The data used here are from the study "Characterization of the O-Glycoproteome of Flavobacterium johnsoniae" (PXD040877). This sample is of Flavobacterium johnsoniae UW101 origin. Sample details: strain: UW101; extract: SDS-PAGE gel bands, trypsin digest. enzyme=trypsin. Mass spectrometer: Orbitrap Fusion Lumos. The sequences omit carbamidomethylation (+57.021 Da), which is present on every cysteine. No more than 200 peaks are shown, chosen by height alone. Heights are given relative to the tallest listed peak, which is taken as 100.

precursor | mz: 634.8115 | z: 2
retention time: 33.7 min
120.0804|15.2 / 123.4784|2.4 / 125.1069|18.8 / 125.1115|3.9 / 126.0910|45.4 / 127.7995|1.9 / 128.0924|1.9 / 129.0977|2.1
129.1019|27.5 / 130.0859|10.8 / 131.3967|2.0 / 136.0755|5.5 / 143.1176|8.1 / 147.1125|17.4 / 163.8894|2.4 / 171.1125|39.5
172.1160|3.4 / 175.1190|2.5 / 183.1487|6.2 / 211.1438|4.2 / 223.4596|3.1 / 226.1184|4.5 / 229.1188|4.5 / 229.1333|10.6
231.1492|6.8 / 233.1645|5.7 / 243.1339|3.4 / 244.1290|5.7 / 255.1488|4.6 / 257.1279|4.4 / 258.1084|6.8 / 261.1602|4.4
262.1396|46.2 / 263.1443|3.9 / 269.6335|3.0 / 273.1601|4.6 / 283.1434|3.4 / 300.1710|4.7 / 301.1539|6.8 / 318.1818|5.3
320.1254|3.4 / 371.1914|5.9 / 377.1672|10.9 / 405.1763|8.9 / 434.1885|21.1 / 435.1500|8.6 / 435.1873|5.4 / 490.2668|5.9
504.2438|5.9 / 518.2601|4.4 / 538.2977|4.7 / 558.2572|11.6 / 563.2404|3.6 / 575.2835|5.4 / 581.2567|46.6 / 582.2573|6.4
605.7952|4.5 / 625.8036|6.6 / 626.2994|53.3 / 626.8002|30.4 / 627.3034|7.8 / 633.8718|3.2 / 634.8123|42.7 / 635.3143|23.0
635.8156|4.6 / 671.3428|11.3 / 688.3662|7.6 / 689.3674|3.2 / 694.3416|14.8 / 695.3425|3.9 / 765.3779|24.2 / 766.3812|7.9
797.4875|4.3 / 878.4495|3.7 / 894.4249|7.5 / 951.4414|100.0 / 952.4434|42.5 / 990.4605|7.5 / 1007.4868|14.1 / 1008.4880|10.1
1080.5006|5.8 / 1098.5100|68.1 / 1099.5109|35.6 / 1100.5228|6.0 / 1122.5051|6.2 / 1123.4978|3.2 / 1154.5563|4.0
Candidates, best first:
1) [Acetyl]-KFGEAIFGDDK (prob. 0.90)
Modifications: acetylation on the N-terminus
Monoisotopic mass: 1267.6085 Da
Error: -0.0 ppm
Share of listed intensity explained: 82%
Precursor neutral mass: 1267.608 Da
Order not shown by the fragments: none
Explained peaks: F immonium (120.0804), y1-H2O (129.1019), y1-NH3 (130.0859), a1 (143.1176), y1 (147.1125), b1 (171.1125), b1 isotope (172.1160), IF-CO internal (233.1645), y2-H2O (244.1290), GEA internal (258.1084), IF internal (261.1602), y2 (262.1396), y2 isotope (263.1443), b2-H2O (300.1710), b2-NH3 (301.1539), b2 (318.1818), FGD internal (320.1254), GEAI internal (371.1914), y3 (377.1672), FGEA internal (405.1763), y4 (434.1885), FGDD internal (435.1500), b4 (504.2438), b5-NH3 (558.2572), y5-H2O (563.2404), b5 (575.2835), y5 (581.2567), y5 isotope (582.2573), precursor-H2O++ (625.8036), precursor-NH3++ (626.2994), precursor-NH3++ isotope (626.8002), precursor-NH3++ 2nd isotope (627.3034), precursor++ (634.8123), precursor++ isotope (635.3143), precursor++ 2nd isotope (635.8156), b6-NH3 (671.3428), b6 (688.3662), b6 isotope (689.3674), y6 (694.3416), y6 isotope (695.3425), y7 (765.3779), y7 isotope (766.3812), y8 (894.4249), y9 (951.4414), y9 isotope (952.4434), b9-NH3 (990.4605), b9 (1007.4868), b9 isotope (1008.4880), y10-H2O (1080.5006), y10 (1098.5100), y10 isotope (1099.5109), y10 2nd isotope (1100.5228), b10 (1122.5051)